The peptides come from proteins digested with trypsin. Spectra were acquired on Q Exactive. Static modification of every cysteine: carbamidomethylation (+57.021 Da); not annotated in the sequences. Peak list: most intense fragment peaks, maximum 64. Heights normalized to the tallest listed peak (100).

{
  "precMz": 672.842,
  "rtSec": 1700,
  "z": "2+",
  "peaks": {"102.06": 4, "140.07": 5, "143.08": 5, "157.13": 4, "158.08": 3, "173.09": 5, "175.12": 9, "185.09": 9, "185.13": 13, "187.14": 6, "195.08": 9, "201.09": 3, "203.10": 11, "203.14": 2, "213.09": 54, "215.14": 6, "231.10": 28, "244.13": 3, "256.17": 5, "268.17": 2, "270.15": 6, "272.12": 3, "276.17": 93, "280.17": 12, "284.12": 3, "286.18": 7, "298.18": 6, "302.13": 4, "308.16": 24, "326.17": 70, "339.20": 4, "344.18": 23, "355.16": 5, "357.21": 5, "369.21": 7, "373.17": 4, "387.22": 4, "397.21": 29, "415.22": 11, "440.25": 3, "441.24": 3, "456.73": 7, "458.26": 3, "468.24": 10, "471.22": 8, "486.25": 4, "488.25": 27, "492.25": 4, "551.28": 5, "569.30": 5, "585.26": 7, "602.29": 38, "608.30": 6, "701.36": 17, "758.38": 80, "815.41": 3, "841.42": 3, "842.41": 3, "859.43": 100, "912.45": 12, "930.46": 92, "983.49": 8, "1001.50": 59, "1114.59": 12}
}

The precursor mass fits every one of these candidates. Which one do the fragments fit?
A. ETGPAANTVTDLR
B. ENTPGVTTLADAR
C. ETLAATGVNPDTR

The answer is C. Matched b and y ions by option: 4 for A, 1 for B and 14 for C.

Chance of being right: 0.99
Peak annotations: y8 at 859.43 | y2 at 276.17 | y9 at 930.46 | y7 at 758.38 | b3-H2O at 326.17 | y10 at 1001.50 | b2-H2O at 213.09 | y5 at 602.29 | b4-H2O at 397.21 | b2 at 231.10 | y4 at 488.25 | b3 at 344.18 | y6 at 701.36 | internal LA at 185.13 | y9-H2O at 912.45 | y11 at 1114.59 | b4 at 415.22 | a2 at 203.10 | b5-H2O at 468.24 | y1 at 175.12 | y4-NH3 at 471.22 | y10-H2O at 983.49 | y9-H2O^2 at 456.73 | internal TLA at 286.18 | y5-NH3 at 585.26 | internal TL at 215.14 | internal TL-CO at 187.14 | internal AT at 173.09 | internal AA at 143.08 | b6-H2O at 569.30 | internal TLAA at 357.21 | internal LAA at 256.17 | y10-H2O^2 at 492.25 | a1 at 102.06 | internal LA-CO at 157.13 | a4 at 387.22 | b5 at 486.25 | y8-NH3 at 842.41 | y8-H2O at 841.42 | internal AAT at 244.13 | internal TLA-H2O at 268.17